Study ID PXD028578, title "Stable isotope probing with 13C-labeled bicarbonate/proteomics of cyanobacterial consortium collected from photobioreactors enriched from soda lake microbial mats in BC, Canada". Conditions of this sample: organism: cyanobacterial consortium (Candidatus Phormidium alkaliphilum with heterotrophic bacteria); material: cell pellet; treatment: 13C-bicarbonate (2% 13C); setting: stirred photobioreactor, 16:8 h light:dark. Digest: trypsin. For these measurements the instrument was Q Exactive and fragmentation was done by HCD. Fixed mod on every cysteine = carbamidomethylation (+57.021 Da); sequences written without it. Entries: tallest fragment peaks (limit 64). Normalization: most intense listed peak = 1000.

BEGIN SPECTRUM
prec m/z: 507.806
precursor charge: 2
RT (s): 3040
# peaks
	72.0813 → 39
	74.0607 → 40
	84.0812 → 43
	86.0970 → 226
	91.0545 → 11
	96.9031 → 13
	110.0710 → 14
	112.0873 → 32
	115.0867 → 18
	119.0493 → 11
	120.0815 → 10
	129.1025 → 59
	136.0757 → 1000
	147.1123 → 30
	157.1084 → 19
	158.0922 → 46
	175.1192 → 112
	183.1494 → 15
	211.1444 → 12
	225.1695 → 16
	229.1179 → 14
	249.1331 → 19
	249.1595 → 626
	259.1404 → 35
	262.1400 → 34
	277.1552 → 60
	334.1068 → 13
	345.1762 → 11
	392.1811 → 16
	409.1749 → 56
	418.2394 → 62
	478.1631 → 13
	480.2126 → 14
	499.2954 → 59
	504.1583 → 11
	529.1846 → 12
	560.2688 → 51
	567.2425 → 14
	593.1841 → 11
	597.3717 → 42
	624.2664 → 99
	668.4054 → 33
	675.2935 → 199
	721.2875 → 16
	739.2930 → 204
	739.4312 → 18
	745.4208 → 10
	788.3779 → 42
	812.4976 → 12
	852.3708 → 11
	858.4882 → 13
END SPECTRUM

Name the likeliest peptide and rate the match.
  RLVVEAATR [99%]

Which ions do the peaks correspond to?
V immonium (72.0813) | T immonium (74.0607) | L/I immonium (86.0970) | R-NH3 immonium (112.0873) | y1-H2O (157.1084) | y1-NH3 (158.0922) | y1 (175.1192) | y2-NH3 (259.1404) | y4 (418.2394) | p-NH3^2+ (499.2954) | b5 (597.3717) | b6 (668.4054) | y7 (745.4208) | y8 (858.4882)
Another precursor seems to contribute: YLDGSAM[Oxidation]DK [z=2] - y1 (147.1123) | y2 (262.1400) | b2 (277.1552) | b3 (392.1811) | y3 (409.1749) | y4 (480.2126) | y5 (567.2425) | y6 (624.2664) | y7 (739.2930) | y8 (852.3708)